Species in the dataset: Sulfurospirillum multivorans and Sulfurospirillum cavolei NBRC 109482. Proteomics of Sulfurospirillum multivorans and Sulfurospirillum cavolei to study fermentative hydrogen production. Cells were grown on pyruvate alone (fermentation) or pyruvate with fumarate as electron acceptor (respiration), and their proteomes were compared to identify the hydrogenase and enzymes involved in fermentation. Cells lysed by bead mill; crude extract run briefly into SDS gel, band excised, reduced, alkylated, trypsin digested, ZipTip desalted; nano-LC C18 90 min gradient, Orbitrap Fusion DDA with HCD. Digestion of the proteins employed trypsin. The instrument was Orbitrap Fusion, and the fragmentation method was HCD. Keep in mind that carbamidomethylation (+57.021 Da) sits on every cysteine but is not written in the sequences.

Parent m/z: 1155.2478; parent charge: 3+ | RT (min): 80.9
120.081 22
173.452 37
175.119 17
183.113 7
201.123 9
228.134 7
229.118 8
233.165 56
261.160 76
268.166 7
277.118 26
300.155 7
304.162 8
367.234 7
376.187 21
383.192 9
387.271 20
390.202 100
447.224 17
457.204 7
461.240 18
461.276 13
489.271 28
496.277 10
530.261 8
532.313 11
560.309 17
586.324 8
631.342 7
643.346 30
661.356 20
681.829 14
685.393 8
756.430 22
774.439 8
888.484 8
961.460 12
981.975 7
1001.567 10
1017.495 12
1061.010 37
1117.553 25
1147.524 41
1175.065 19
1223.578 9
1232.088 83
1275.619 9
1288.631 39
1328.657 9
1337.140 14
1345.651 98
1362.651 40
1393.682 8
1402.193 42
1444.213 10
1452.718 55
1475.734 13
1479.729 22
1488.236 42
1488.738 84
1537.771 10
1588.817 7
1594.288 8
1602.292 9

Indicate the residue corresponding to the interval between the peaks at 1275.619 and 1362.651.
The gap amounts to 87.032; the matching residue is serine (S) at residue mass 87.032.

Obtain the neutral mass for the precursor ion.
3462.722 Da. Working: subtract the proton mass 1.00728 from the m/z, then multiply by 3.

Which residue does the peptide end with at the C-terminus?
R, that is, arginine.

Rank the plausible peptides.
{"LFEVATLNINDISAENMLISKGENSEEDIVR": "99%"}

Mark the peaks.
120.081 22 immonium F
173.452 37 unknown
175.119 17 y1
183.113 7 int IS-H2O
201.123 9 int IS
228.134 7 int LN
229.118 8 int EV
233.165 56 a2
261.160 76 b2
268.166 7 unknown
277.118 26 int FE
300.155 7 int EVA
304.162 8 unknown
367.234 7 unknown
376.187 21 int FEV
383.192 9 unknown
387.271 20 y3
390.202 100 b3
447.224 17 int FEVA
457.204 7 int NIND
461.240 18 unknown
461.276 13 a4
489.271 28 b4
496.277 10 unknown
530.261 8 unknown
532.313 11 a5
560.309 17 b5
586.324 8 unknown
631.342 7 y5
643.346 30 b6-H2O
661.356 20 b6
681.829 14 y12++
685.393 8 unknown
756.430 22 b7-H2O
774.439 8 b7
888.484 8 b8
961.460 12 y8
981.975 7 y17++
1001.567 10 b9
1017.495 12 y18++
1061.010 37 y19++
1117.553 25 y20++
1147.524 41 y10
1175.065 19 y21++
1223.578 9 y22-NH3++
1232.088 83 y22++
1275.619 9 y11
1288.631 39 y23++
1328.657 9 unknown
1337.140 14 y24-NH3++
1345.651 98 y24++
1362.651 40 y12
1393.682 8 y25-NH3++
1402.193 42 y25++
1444.213 10 y26-NH3++
1452.718 55 y26++
1475.734 13 y13
1479.729 22 y27-NH3++
1488.236 42 y27++
1488.738 84 y27++ 13C
1537.771 10 y28++
1588.817 7 y14
1594.288 8 unknown
1602.292 9 y29++

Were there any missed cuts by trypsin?
The number of missed sites is 1: after K21.

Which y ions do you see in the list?
y1, y3, y5, y8, y10, y11, y12, y13, y14, y17, y18, y19, y20, y21, y22, y23, y24, y25, y26, y27, y28 and y29.